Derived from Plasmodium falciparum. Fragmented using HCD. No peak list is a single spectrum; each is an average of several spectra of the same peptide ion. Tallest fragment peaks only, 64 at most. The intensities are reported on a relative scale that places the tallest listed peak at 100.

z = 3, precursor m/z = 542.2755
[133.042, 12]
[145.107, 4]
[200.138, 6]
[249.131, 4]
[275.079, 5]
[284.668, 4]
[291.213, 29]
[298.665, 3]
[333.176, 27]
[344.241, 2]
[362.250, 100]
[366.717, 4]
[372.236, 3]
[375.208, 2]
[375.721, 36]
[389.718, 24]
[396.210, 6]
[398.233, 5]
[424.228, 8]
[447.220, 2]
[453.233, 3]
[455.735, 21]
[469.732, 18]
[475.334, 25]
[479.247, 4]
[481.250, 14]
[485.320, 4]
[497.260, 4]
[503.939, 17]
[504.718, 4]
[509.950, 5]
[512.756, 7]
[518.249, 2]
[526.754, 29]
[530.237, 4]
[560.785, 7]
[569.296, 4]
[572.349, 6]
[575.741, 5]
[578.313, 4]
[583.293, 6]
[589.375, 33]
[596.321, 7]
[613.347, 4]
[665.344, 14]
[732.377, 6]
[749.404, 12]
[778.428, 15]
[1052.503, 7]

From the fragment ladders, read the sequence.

Precursor m/z 542.2755 at 3+ works out to 1623.805 Da neutral mass.

y ions read from the C-terminal end; the starting point is water plus a proton (19.018):
y1 291.213: +272.195 = K(+144.10)
y2 362.250: +71.037 = A
y3 475.334: +113.084 = L/I
y4 589.375: +114.041 = N
y? 749.404: +160.029 = a gap (could be C + G, in either order)
What remains between the final y ion and the whole peptide (MH+)? 875.41 = a gap (residues unknown)

For the b series, read from the N-terminus and start from a proton (1.007):
b2 396.210: +395.203 = a gap (could be H + N, after taking off the terminal +144.10, in either order)
b3 497.260: +101.050 = T
b4 596.321: +99.061 = V

From b 596.321, y 749.404 and the neutral mass: 280.09 = a gap (residues unknown)

That gives [395.203]TV[280.09][160.029]NLAK[iTRAQ4plex]; these steps do not settle the rest. Each L may be isoleucine.

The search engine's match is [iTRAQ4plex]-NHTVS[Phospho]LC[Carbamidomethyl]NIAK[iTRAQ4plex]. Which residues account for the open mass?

The gap of 395.203 is [iTRAQ4plex]-NH, calculated 395.204.
The gap of 280.09 is S[Phospho]L, calculated 280.082.
The gap of 160.029 is C[Carbamidomethyl], calculated 160.031.
The whole peptide comes to 1623.805 Da, against 1623.805 measured.

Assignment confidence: 0.99
Assignments: y1 (291.213), y2 (362.250), y3 (475.334), y4 (589.375), y5 (749.404), y5++ (375.208), b2 (396.210), b3 (497.260), b3++ (249.131), b4 (596.321), b4++ (298.665), b8++ (575.741), y2-H2O (344.241), y4-NH3 (572.349), y5-NH3 (732.377), b3-H2O (479.247), b4-H2O (578.313), b5-H3PO4 (665.344), b5-H3PO4++ (333.176), b6-H3PO4 (778.428), b6-H3PO4++ (389.718), b7-H3PO4++ (469.732), b8-H3PO4 (1052.503), b8-H3PO4++ (526.754), b9-H3PO4++ (583.293), int. C[Carbamidomethyl]N (275.079), Imm-C(cam) (133.042), intact tag (145.107)